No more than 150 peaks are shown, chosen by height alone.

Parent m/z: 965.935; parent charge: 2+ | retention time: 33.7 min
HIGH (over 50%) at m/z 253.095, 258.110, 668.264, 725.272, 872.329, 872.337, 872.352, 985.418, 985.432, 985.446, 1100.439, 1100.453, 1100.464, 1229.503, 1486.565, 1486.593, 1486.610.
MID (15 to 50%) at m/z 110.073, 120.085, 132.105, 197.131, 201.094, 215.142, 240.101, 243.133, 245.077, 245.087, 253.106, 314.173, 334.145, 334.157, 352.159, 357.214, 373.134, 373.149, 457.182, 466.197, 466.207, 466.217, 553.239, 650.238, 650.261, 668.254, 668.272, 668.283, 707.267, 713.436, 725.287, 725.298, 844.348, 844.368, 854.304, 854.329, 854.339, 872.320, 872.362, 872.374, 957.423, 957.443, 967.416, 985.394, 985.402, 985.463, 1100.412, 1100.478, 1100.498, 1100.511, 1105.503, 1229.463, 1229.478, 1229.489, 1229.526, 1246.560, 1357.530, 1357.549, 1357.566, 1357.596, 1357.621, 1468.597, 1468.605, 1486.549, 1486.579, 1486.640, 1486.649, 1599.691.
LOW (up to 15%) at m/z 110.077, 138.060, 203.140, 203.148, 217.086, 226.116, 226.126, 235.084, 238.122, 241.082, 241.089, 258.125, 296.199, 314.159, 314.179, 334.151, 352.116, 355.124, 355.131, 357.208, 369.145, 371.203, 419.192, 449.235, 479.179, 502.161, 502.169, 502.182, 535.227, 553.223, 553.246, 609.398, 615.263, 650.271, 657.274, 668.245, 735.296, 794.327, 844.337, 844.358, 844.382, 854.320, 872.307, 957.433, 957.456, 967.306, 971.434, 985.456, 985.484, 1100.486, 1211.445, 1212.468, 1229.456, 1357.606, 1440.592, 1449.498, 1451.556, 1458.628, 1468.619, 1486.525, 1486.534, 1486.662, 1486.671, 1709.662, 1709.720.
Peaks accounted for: 110.073 -> imm. H; 203.140 -> y(2); 235.084 -> b(2)-H2O; 253.095 -> b(2); 314.173 -> y(3)-H2O; 334.145 -> b(3)-H2O; 352.159 -> b(3); 355.124 -> internal-DEQ-H2O; 373.134 -> internal-DEQ; 466.207 -> b(4); 502.182 -> internal-DEQE; 535.227 -> b(5)-H2O; 553.239 -> b(5); 615.263 -> b(11)^2; 650.261 -> b(6)-H2O; 668.264 -> b(6); 707.267 -> b(7)-H2O; 725.287 -> b(7); 735.296 -> b(13)-NH3^2; 844.358 -> a(8); 854.339 -> b(8)-H2O; 872.352 -> b(8); 957.423 -> precursor-NH3^2; 957.443 -> a(9); 985.432 -> b(9); 1100.464 -> b(10); 1212.468 -> b(11)-NH3; 1229.503 -> b(11); 1246.560 -> y(11)-NH3; 1357.566 -> b(12); 1468.597 -> b(13)-H2O; 1486.610 -> b(13); 1599.691 -> b(14)
Assignment: HDVNSDGFLDEQELEAL [near certain]
Share of listed intensity explained: 28%; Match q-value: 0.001; Source protein: Nucleobindin-2 (NUCB2, P80303); Order taken from the database: H1-D2, A16-L17

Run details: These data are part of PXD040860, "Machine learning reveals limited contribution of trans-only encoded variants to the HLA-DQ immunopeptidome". Taxon: Homo sapiens. Sample details: run type: fraction series; strain: IHW09084; material: HLA-homozygous B lymphoblastoid cells; medium: RPMI with 15% fetal bovine serum and sodium pyruvate; extract: HLA-DQ-bound peptides (SPVL3 antibody affinity eluate); fraction: RP-HPLC fraction 24. Sample preparation did not include digestion with a protease. Recorded on TripleTOF 5600.